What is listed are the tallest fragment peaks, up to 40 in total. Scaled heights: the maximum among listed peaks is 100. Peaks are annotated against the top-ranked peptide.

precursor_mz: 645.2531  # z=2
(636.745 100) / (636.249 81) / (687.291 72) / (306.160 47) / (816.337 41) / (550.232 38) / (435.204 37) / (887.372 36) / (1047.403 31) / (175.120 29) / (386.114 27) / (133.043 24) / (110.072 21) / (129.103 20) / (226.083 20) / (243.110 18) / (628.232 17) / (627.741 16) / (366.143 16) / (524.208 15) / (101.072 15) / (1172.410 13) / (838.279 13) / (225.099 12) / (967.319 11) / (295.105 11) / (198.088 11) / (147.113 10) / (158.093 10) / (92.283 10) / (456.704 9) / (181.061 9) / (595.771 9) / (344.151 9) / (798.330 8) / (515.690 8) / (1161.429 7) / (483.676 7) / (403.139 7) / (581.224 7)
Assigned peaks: 175.12 = y1, 306.16 = y2, 435.20 = y3, 550.23 = y4, 687.29 = y5, 344.15 = y5++, 816.34 = y6, 887.37 = y7, 1047.40 = y8, 524.21 = y8++, 581.22 = y9++, 243.11 = b2, 403.14 = b3, 158.09 = y1-NH3, 798.33 = y6-H2O, 515.69 = y8-NH3++, 225.10 = b2-H2O, 226.08 = b2-NH3, 386.11 = b3-NH3, 838.28 = b7-NH3, 967.32 = b8-NH3, 483.68 = b8-H2O++, 101.07 = a1, 636.25 = precursor-H2O++, 636.75 = precursor-NH3++, 110.07 = immonium H, 133.04 = immonium C(cam)
Suggested sequence: QNC[+57.0215]AEHDEMR
Reliability: 99%
Modifications: carbamidomethylation on C3
Elemental formula: C48H76N18O20S2
Mass error: -0.6 ppm
Matched intensity: 82%
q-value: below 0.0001
Measured neutral mass: 1288.492 Da

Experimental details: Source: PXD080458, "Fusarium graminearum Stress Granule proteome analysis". The sample under study is from Fusarium graminearum. Recorded for this sample: extract: stress granule-enriched fraction. Digestion enzyme: trypsin. The measurements were made on Q Exactive.